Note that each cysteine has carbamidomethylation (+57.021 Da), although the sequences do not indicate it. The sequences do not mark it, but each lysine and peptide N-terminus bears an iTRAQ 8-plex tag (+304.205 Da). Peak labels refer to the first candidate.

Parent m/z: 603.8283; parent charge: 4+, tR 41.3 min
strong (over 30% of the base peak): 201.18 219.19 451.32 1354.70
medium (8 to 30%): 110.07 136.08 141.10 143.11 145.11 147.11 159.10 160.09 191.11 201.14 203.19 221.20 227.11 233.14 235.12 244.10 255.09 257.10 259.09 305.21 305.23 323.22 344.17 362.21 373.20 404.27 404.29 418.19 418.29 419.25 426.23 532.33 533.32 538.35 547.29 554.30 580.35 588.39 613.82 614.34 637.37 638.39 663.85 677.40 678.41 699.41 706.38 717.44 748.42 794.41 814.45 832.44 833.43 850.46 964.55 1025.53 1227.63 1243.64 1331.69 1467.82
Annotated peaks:
451.32 y1
588.39 y2
832.44 y4
362.21 b3 2+
426.23 b4 2+
964.55 b5
613.82 b7 2+
1354.70 b8
1467.82 b9
699.41 y3-H2O
814.45 y4-H2O
706.38 b3-NH3
110.07 imm(H)
305.21 tag ion
ID: RFDQLFDQILDEHK
Confidence in the match: 99%
Chemical formula: C95[13C]14H170N28[15N]2O31
Calculated mass: 2411.3059 Da
Precursor error: -9.0 ppm
Share of listed intensity explained: 29%
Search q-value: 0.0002
Neutral mass: 2411.284 Da

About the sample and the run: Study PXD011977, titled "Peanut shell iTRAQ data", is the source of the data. Sample origin: Arachis hypogaea. The sample: run type: fraction series; material: shell; extract: high-pH reversed-phase peptide fraction; itraq channels: mixed treatment conditions. Proteins were proteolysed with trypsin. These spectra were measured on TripleTOF 5600.